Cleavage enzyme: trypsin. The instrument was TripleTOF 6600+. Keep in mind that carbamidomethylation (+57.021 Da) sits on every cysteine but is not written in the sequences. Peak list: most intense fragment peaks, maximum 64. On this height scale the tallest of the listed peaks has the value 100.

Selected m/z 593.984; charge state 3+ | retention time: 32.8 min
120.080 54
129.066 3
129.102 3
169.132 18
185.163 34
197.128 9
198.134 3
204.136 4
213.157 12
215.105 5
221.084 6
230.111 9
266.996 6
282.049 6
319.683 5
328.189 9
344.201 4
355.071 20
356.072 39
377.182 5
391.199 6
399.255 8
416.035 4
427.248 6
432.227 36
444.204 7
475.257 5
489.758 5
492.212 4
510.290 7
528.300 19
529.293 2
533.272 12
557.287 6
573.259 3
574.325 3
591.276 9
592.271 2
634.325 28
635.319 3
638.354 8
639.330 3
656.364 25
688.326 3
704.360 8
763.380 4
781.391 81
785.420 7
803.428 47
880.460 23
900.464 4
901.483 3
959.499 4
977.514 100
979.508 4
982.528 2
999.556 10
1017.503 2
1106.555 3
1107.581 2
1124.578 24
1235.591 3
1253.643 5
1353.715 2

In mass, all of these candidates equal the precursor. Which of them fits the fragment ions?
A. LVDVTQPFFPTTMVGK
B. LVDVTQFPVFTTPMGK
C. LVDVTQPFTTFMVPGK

B - LVDVTQFPVFTTPMGK. Matching b and y ions: 8 for A, 16 for B and 8 for C.

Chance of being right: 0.99
Fragment ions:
977.514 y9
781.391 y7
120.080 imm F
803.428 b7
432.227 y4
185.163 a2
634.325 y6
656.364 b6
1124.578 y10
880.460 y8
528.300 b5
169.132 int(PV-CO)
213.157 b2
533.272 y5
999.556 b9
230.111 int(TQ)
197.128 int(PV)
328.189 b3
638.354 b6-H2O
785.420 b7-H2O
510.290 b5-H2O
391.199 y7++
427.248 b4
377.182 int(TQF)
204.136 y2
959.499 y9-H2O
763.380 y7-H2O
639.330 b6-NH3
1106.555 y10-H2O
129.102 y1-H2O
1235.591 y11-NH3
982.528 b9-NH3